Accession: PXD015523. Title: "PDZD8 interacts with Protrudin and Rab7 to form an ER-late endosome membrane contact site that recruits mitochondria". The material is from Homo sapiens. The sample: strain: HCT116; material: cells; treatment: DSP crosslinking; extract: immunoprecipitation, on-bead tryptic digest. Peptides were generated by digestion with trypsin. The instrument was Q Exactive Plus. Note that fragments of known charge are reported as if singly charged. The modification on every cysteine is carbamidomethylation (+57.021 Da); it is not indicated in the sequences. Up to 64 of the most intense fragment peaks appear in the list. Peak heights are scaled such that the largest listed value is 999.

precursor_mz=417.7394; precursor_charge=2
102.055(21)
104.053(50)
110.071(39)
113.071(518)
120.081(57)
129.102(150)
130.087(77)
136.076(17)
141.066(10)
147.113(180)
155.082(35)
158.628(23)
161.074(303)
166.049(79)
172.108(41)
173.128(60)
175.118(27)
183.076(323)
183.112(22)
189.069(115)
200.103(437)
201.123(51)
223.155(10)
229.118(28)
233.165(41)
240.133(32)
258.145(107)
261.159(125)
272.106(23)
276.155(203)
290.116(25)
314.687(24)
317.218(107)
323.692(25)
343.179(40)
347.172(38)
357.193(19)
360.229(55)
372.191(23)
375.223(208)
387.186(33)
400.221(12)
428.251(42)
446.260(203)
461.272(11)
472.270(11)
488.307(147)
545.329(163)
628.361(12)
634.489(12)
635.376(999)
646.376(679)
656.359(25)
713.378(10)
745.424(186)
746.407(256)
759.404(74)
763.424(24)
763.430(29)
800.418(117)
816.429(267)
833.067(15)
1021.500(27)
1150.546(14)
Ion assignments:
m/z 147.113: y(1)
m/z 276.155: y(2)
m/z 375.223: y(3)
m/z 488.307: y(4)
m/z 635.376: y(5)
m/z 763.430: y(6)
m/z 200.103: b(2)
m/z 347.172: b(3)
m/z 129.102: y(1)-H2O
m/z 130.087: y(1)-NH3
m/z 258.145: y(2)-H2O
m/z 745.424: y(6)-H2O
m/z 746.407: y(6)-NH3
m/z 183.076: b(2)-NH3
m/z 172.108: a(2)
m/z 201.123: int VE-CO
m/z 229.118: int VE
m/z 233.165: int FL-CO
m/z 261.159: int FL
m/z 360.229: int FLV
m/z 102.055: Imm-E
m/z 120.081: Imm-F
First choice: AQFLVEK, 99%
Mods: none
Formula: C39H63N9O11
Precursor mass error: -0.5 ppm
Matched intensity: 53%
Bond coverage: 6 of 6
Species: Homo sapiens
Neutral mass: 833.464 Da